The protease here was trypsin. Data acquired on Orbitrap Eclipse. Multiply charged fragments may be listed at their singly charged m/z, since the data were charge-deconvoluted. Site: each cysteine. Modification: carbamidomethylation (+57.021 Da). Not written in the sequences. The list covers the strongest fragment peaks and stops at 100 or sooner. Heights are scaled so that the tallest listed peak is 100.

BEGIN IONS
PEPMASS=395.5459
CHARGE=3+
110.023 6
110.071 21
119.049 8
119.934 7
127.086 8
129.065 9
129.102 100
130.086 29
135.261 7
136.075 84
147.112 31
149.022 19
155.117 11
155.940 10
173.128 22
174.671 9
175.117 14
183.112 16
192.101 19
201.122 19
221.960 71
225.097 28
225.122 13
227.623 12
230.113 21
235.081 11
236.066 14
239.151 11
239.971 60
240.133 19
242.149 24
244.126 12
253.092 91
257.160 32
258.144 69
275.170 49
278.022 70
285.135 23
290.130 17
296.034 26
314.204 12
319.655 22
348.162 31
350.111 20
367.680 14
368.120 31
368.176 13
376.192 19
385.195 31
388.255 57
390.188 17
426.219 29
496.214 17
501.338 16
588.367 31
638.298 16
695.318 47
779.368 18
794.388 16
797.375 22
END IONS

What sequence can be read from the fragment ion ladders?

The precursor, m/z 395.5459 with charge state 3+, has neutral mass 1183.616 Da.

Stepping through the y ions from the C-terminus, beginning from water plus a proton (19.018):
y1 147.112: +128.094 = K
y2 275.170: +128.058 = Q
y3 388.255: +113.085 = L/I
y4 501.338: +113.083 = L/I
y5 588.367: +87.029 = S
From the final y ion to the whole peptide (MH+): 596.26 = a gap that this step does not resolve

Take a proton (1.007) as the start and read the b series from the N-terminus:
b2 253.092: +252.085 = a gap that may be D + H (this step gives no order)
b3 368.120: +115.028 = D
b4 496.214: +128.094 = K
b? 797.375: +301.161 = a gap that this step does not resolve
Last b -> MH+ - H2O (whole peptide): 369.24 = a gap that this step does not resolve

Between the cleavages of b 496.214 and y 588.367, by the precursor mass: 101.05 = T

What the steps support is {252.085}DKTSLLQK; they leave the rest open. L stands for leucine or isoleucine, which have the same mass.

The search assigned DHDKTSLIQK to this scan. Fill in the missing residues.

Gap 252.085 -> DH (252.086)
Its calculated mass is 1183.620 Da, and the precursor gives 1183.616.

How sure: very strong
Peak assignments: 147.112 is y1, 275.170 is y2, 388.255 is y3, 501.338 is y4, 588.367 is y5, 253.092 is b2, 368.120 is b3, 496.214 is b4, 797.375 is b7, 129.102 is y1-H2O, 130.086 is y1-NH3, 257.160 is y2-H2O, 258.144 is y2-NH3, 235.081 is b2-H2O, 350.111 is b3-H2O, 290.130 is b5-H2O 2+, 779.368 is b7-H2O, 390.188 is b7-H2O 2+, 225.097 is a2, 314.204 is internal SLI, 110.071 is imm(H)